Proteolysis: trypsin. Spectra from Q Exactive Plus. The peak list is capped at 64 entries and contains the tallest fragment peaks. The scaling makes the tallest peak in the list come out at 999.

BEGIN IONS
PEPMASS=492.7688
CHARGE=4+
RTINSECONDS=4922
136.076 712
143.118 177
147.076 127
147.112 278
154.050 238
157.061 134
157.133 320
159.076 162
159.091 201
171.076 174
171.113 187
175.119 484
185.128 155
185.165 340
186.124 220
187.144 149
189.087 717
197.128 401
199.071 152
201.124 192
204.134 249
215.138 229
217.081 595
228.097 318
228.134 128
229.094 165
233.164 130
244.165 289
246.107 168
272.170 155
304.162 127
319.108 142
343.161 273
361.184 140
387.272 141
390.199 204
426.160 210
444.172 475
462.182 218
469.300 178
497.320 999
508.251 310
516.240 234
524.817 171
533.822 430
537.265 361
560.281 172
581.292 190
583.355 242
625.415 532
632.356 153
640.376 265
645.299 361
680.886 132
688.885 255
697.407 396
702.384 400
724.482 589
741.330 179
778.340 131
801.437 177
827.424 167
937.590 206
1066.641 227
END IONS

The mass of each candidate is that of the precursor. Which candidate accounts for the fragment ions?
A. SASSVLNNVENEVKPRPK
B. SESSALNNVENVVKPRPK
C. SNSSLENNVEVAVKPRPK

B; SESSALNNVENVVKPRPK.

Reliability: 0.99
Ion assignments: 147.112: y1 | 157.133: int. AL-CO | 159.076: int. SA | 185.128: int. AL | 189.087: a2 | 199.071: b2-H2O | 217.081: b2 | 228.097: int. SSA-H2O | 228.134: int. LN | 229.094: int. NN | 244.165: y2 | 246.107: int. SSA | 343.161: int. NVE | 444.172: b5-H2O | 462.182: b5 | 469.300: y8++ | 497.320: y4 | 524.817: y9-H2O++ | 533.822: y9++ | 583.355: y10++ | 625.415: y5 | 640.376: y11++ | 688.885: y12-NH3++ | 724.482: y6 | 937.590: y8 | 1066.641: y9